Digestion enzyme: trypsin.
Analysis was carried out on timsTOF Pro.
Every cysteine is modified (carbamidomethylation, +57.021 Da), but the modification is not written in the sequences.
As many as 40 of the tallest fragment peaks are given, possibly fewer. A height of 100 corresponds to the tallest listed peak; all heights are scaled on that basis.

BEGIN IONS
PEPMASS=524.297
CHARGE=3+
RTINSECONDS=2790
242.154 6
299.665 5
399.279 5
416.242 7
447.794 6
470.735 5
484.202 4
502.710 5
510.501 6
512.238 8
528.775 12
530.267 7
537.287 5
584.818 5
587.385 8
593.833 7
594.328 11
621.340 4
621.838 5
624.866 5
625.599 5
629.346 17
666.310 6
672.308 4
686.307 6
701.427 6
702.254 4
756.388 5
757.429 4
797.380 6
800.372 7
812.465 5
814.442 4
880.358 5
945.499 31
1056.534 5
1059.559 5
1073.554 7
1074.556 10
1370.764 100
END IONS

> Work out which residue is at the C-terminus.
Lysine, K.

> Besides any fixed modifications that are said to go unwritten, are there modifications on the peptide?
No, nothing to report.

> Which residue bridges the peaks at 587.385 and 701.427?
For a gap of 114.042, the match is asparagine (N), with residue mass 114.043.

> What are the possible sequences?
SILALQDENAQLKK (prob. 99%)

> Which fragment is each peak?
587.39: y5 | 701.43: y6 +N | 945.50: y8 +DE | 1073.55: y9 +Q | 537.29: y9^2 | 593.83: y10^2 +L | 629.35: y11^2 +A | 1370.76: y12 +L | 812.47: y7-H2O | 1056.53: y9-NH3 | 528.78: y9-NH3^2 | 584.82: y10-H2O^2